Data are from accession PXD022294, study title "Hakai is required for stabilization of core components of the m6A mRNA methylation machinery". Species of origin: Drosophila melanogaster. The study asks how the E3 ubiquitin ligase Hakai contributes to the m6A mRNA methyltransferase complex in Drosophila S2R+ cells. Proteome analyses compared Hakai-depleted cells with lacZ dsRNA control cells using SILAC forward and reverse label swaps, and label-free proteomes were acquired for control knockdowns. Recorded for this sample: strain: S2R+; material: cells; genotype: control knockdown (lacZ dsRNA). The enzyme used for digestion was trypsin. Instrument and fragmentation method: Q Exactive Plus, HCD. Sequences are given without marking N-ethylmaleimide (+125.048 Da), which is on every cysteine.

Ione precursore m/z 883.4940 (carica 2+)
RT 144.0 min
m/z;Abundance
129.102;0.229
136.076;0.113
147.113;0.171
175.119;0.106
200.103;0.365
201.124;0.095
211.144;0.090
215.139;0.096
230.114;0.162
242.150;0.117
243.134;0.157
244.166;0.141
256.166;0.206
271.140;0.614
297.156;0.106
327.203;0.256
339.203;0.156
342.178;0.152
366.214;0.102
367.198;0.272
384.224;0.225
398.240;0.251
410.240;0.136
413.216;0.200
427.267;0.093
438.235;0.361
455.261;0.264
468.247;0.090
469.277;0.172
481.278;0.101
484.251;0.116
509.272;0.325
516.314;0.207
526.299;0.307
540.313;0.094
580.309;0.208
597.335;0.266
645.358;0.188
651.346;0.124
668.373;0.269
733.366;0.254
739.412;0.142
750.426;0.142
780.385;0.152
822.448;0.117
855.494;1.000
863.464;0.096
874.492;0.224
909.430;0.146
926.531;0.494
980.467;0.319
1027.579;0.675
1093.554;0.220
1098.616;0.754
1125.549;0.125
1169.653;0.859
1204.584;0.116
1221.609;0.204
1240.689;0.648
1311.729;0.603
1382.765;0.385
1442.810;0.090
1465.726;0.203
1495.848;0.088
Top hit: QAALAAAAATAPIEQLQK
Confidence: firm
Error: +0.0 ppm; Intensity explained: 74%; Protein: Kinesin-like protein costa (cos, O16844); Residues: 645-662; Observed mass: 1764.973 Da
Peaks accounted for:
y(7)	855.49
y(11)	1169.65
y(10)	1098.62
y(9)	1027.58
y(12)	1240.69
b(3)	271.14
y(13)	1311.73
y(8)	926.53
y(14)	1382.77
b(2)	200.10
b(5)-NH3	438.24
b(6)-NH3	509.27
b(6)	526.30
b(4)-NH3	367.20
b(8)	668.37
b(7)	597.34
b(5)	455.26
int AALA	327.20
y(1)-H2O	129.10
b(4)	384.22
parent-H2O²⁺	874.49
b(7)-NH3	580.31
y(4)	516.31
int AAL	256.17
y(5)	645.36
y(1)	147.11
int IE	243.13
b(9)	739.41
b(8)-NH3	651.35
int QL	242.15
b(10)-H2O	822.45
b(4)-H2O	366.21
int IE-CO	215.14
a(5)	427.27
int PI	211.14
int PIEQ	468.25
y(15)	1495.85